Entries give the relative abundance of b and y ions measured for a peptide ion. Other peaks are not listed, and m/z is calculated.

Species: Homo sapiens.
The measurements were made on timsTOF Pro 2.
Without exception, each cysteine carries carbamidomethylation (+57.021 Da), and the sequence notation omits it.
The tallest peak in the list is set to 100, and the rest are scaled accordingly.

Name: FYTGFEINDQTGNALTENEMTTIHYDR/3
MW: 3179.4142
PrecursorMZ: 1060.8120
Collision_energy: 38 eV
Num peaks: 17
469.21 69 b4
590.27 65 y4
640.29 46 y10(2+)
745.32 60 b6
804.40 29 y6
847.40 62 y14(2+)
858.40 100 b7
904.42 80 y15(2+)
905.45 58 y7
932.93 45 y16(2+)
983.45 50 y17(2+)
1162.02 55 y20(2+)
1218.56 99 y21(2+)
1279.57 11 y10
1408.62 39 y11
1435.65 22 y25(2+)
1517.18 29 y26(2+)

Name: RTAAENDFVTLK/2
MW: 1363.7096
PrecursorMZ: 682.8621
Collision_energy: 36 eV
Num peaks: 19
260.20 35 y2
329.19 3 b3
361.24 21 y3
400.23 15 b4
460.31 6 y4
529.27 12 b5
607.38 7 y5
643.32 12 b6
722.41 5 y6
758.34 100 b7
836.45 6 y7
905.41 41 b8
965.49 5 y8
1004.48 27 b9
1036.53 5 y9
1105.53 16 b10
1107.57 4 y10
1208.62 7 y11
1218.61 14 b11

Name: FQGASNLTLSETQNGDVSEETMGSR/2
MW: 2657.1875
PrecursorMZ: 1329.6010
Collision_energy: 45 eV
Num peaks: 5
319.17 45 y3
404.19 67 b4
450.21 100 y4
718.35 94 b7
819.40 88 b8

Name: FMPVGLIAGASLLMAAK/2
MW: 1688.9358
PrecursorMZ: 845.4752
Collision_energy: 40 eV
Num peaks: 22
279.12 49 b2
289.19 57 y3
376.17 20 b3
420.23 82 y4
475.24 17 b4
532.26 34 b5
533.31 29 y5
645.34 39 b6
646.40 7 y6
733.43 56 y7
758.43 46 b7
804.46 15 y8
829.46 88 b8
861.49 100 y9
886.49 7 b9
932.52 24 y10
957.52 19 b10
1045.61 97 y11
1157.64 40 b12
1158.69 9 y12
1215.71 34 y13
1411.83 15 y15

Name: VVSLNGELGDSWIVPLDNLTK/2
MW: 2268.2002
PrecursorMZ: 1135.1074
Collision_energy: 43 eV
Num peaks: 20
248.16 100 y2
399.26 93 b4
475.29 76 y4
513.30 51 b5
570.32 28 b6
590.31 30 y5
800.45 68 y7
812.45 70 b8
869.47 100 b9
899.52 72 y8
984.50 78 b10
1012.60 55 y9
1071.53 27 b11
1198.68 50 y10
1257.61 42 b12
1285.72 49 y11
1370.70 43 b13
1457.76 89 y13
1469.76 36 b14
1570.85 69 y14

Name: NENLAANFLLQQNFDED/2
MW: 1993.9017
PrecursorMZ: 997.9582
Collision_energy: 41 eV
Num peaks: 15
378.11 81 y3
471.22 78 b4
525.18 74 y4
542.26 73 b5
613.29 75 b6
639.23 27 y5
727.34 22 b7
767.28 57 y6
874.41 100 b8
895.34 66 y7
987.49 63 b9
1008.43 64 y8
1100.57 12 b10
1268.58 49 y10
1356.69 11 b12

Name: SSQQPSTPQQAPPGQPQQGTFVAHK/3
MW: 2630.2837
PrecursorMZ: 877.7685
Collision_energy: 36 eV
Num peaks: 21
303.13 83 b3
355.21 45 y3
431.19 64 b4
528.24 32 b5
556.80 80 y10(2+)
615.27 56 b6
716.32 48 b7
746.39 69 y14(2+)
759.41 61 y7
781.91 78 y15(2+)
941.43 50 b9
958.49 94 y18(2+)
1009.02 46 y19(2+)
1069.49 31 b10
1101.06 100 y21(2+)
1112.58 67 y10
1140.53 21 b11
1229.12 18 y23(2+)
1240.64 31 y11
1491.77 36 y14
1519.71 32 b15

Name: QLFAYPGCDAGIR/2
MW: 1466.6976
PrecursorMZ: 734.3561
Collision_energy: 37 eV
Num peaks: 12
242.15 39 b2
389.22 44 b3
416.26 38 y4
460.26 25 b4
531.29 12 y5
623.32 19 b5
691.32 18 y6
748.34 28 y7
845.39 100 y8
1008.46 20 y9
1079.49 10 y10
1226.56 29 y11

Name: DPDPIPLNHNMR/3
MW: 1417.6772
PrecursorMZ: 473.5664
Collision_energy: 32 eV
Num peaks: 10
306.16 57 y2
328.11 100 b3
420.20 64 y3
441.22 55 y7(2+)
497.77 77 y8(2+)
557.26 56 y4
557.27 36 b10(2+)
671.30 47 y5
784.39 34 y6
881.44 53 y7